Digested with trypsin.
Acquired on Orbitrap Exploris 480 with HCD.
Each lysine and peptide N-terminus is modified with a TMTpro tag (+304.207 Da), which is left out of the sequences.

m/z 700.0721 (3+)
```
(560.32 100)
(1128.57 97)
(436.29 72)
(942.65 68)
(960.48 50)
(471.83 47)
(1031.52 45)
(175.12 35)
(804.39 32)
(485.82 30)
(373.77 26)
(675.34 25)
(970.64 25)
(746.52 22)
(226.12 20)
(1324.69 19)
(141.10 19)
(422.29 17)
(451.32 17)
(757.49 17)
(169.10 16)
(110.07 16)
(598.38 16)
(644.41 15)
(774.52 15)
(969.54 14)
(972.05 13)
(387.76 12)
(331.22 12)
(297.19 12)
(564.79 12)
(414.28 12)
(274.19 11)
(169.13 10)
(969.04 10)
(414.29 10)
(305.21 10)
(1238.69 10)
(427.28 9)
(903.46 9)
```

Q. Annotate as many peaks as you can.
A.
ion	m/z
int PA-28	141.10
int PA	169.10
y_1	175.12
int PAG	226.12
y_2	274.19
whole tag	305.21
b_3^2	331.22
b_4^2	387.76
b_5-18^2	427.28
b_5^2	436.29
b_6^2	485.82
y_5	560.32
y_11^2	564.79
b_9^2	598.38
b_3-17	644.41
y_6	675.34
a_4	746.52
b_4-17	757.49
b_4	774.52
y_7	804.39
y_8	903.46
a_6	942.65
y_9	960.48
b_6	970.64
y_10	1031.52
y_11	1128.57
y_13	1324.69

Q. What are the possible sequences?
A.
1) RVTIPVPAGVEDGQTVR (confidence 99%)

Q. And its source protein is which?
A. DnaJ homolog subfamily A member 3, mitochondrial (Dnaja3, Q99M87), residues 303 to 319.

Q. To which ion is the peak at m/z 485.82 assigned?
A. The peak at m/z 485.82 is the ion b_6^2, which here means the first 6 residues (RVTIPV), charge 2+.